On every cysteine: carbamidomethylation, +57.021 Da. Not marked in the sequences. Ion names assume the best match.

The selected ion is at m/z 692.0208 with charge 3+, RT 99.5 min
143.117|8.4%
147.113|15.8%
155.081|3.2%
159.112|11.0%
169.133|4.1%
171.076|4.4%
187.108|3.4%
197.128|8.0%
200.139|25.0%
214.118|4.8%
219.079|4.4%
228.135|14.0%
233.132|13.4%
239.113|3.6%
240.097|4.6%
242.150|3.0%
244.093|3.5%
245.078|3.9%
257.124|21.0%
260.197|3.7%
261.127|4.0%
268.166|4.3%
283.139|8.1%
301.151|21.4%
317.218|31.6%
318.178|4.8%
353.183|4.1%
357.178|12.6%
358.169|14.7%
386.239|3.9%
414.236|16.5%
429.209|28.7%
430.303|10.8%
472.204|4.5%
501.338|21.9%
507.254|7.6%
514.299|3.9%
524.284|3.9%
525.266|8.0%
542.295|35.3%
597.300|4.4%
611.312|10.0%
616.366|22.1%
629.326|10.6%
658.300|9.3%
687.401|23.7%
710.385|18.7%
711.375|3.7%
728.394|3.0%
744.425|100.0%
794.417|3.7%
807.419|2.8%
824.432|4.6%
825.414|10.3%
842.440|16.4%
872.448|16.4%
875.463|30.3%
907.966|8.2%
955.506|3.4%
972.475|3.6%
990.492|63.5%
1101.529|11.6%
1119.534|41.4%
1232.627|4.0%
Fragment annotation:
m/z 147.113: y1
m/z 260.197: y2
m/z 317.218: y3
m/z 159.112: y3++
m/z 430.303: y4
m/z 501.338: y5
m/z 616.366: y6
m/z 687.401: y7
m/z 744.425: y8
m/z 875.463: y9
m/z 990.492: y10
m/z 1119.534: y11
m/z 1232.627: y12
m/z 301.151: b3
m/z 429.209: b4
m/z 542.295: b5
m/z 629.326: b6
m/z 728.394: b7
m/z 842.440: b8
m/z 972.475: y10-H2O
m/z 1101.529: y11-H2O
m/z 155.081: b2-H2O
m/z 283.139: b3-H2O
m/z 524.284: b5-H2O
m/z 525.266: b5-NH3
m/z 611.312: b6-H2O
m/z 710.385: b7-H2O
m/z 824.432: b8-H2O
m/z 825.414: b8-NH3
m/z 514.299: a5
m/z 187.108: internal SV
m/z 200.139: internal NI-CO
m/z 214.118: internal VN
m/z 228.135: internal NI
m/z 242.150: internal QI
m/z 244.093: internal GAD
m/z 245.078: internal ED
m/z 257.124: internal QQ
m/z 357.178: internal NIE
m/z 358.169: internal TQQ
m/z 414.236: internal ISVN
m/z 472.204: internal NIED
What it could be:
- ATQQISVNIEDMGADALGIK | 99%
Molecular formula: C87H148N24O32S
Calculated monoisotopic mass: 2073.0412 Da
Bonds covered: 17 of 19
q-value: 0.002
Protein: Flagellin (hag, P02968)
Organism: Bacillus subtilis
Measured neutral mass: 2073.041 Da
Stretches of unproven order: A1-Q3

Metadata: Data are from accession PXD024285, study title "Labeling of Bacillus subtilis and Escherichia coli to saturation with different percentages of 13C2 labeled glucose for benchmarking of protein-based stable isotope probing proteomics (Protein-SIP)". Species listed for the study: Escherichia coli and Bacillus subtilis subsp. subtilis 6051-HGW. Digestion protease: trypsin. Instrument and fragmentation method: Q Exactive Plus, HCD.